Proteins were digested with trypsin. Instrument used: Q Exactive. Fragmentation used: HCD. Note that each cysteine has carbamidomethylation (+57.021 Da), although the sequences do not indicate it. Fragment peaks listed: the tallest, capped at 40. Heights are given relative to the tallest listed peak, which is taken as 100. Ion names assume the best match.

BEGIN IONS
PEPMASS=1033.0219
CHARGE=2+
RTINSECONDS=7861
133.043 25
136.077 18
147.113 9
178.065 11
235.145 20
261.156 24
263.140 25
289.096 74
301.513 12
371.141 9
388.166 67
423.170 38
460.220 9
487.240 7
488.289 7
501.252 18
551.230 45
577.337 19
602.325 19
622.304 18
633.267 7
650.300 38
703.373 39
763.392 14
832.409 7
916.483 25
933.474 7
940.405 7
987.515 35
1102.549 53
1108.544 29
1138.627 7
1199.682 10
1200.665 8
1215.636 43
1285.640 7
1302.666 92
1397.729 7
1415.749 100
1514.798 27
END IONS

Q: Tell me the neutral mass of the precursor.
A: Result 2064.029 Da; calc: (m/z − 1.00728) × 2.

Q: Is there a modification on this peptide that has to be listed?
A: No, there is none to report.

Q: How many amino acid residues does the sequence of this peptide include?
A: 18 residues.

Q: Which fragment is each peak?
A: 1415.75 y13, 1302.67 y12, 289.10 internal CQ, 388.17 internal VCQ, 1102.55 y10, 551.23 b4, 1215.64 y11, 703.37 y6, 423.17 b3, 650.30 b5, 987.52 y9, 263.14 b2, 916.48 y8, 133.04 imm C(cam), 261.16 y2, 235.15 a2, 602.33 y5, 622.30 a5, 136.08 imm Y, 501.25 internal CQVL, 147.11 y1, 832.41 b7-H2O, 633.27 b5-NH3, 488.29 y4, 1397.73 y13-H2O, 1285.64 y12-NH3

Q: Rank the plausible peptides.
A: YVCQVLSLDANVTNQVNK
Confidence: 99%
Could also be: none

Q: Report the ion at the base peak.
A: m/z 1415.749 is assigned as y13, that is, the last 13 residues (LSLDANVTNQVNK), charge 1+.

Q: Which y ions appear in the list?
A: y1, y2, y4, y5, y6, y8, y9, y10, y11, y12 and y13.

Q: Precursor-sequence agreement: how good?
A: Calculated m/z: 1033.0228; error: -0.8 ppm.